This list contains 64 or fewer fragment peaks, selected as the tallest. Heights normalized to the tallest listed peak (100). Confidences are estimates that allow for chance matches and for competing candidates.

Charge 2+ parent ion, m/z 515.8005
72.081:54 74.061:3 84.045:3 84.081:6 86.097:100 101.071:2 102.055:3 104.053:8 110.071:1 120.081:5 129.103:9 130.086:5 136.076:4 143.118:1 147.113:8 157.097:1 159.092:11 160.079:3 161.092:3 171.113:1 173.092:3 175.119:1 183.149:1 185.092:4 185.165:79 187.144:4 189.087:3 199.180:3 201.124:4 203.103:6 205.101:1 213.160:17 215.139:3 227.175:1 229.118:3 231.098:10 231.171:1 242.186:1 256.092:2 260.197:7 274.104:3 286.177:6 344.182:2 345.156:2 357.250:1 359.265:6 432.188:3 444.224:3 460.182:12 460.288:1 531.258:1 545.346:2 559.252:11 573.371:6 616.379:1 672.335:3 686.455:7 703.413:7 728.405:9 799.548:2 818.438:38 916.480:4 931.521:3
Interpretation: VIDSAWVIK (very strong, 99%)
Elemental formula: C49H79N11O13
Bonds covered: 8 of 8
Protein match: Purple acid phosphatase (NEMVEDRAFT_v1g185711, A7S4Y2)
Species: Nematostella vectensis
Residues whose order the peaks leave open: none
Explained peaks:
ion	m/z
immonium V	72.08
immonium K-17	84.08
immonium L/I	86.10
y1-18	129.10
y1-17	130.09
y1	147.11
immonium W	159.09
a2	185.17
int(ID-28)	201.12
b2	213.16
int(ID)	229.12
y2-18	242.19
int(DSA-18)	256.09
y2	260.20
int(DSA)	274.10
int(SAW)	345.16
y3	359.27
int(SAWV)	444.22
int(DSAW)	460.18
y4	545.35
y5	616.38
b6	672.34
y6	703.41
y7	818.44
y8	931.52

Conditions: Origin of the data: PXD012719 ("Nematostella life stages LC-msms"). Sample source (organism): Nematostella vectensis. Digestion of the proteins employed trypsin. Spectrometer: Q Exactive. Charge deconvolution was applied to those fragments whose charge was readable.